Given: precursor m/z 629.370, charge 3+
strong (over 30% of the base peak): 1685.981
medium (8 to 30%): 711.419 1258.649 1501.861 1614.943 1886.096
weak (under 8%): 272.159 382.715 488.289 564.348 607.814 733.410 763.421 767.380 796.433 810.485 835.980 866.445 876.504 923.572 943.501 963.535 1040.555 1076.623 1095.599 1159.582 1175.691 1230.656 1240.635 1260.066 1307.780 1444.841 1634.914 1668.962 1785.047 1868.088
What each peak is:
564.348: y4
711.419: y5
810.485: y6
923.572: y7
1307.780: y10
1444.841: y11
1501.861: y12
1614.943: y13
1685.981: y14
1785.047: y15
272.159: b3
963.535: b9
1076.623: b10
1175.691: b11
1668.962: y14-NH3
1886.096: prec
Possible peptides: {"TVALGHRLDIVFYLLR": "99%"}
Molecular formula: C89H144N24O21 | Theoretical neutral mass: 1885.0938 Da | Share of listed intensity explained: 83% | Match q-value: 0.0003 | Protein: 26S proteasome non-ATPase regulatory subunit 6 (Psmd6, Q99JI4) | Species: Mus musculus | Neutral mass: 1885.088 Da | Order not fixed by the main ion series: R7-D9, Y13-R16

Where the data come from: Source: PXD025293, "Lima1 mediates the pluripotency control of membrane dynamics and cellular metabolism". Species: Mus musculus. The digestion used trypsin. The mass spectrometer used for acquisition was timsTOF Pro. Fragment peaks have been charge-reduced to 1+ wherever their charge could be determined.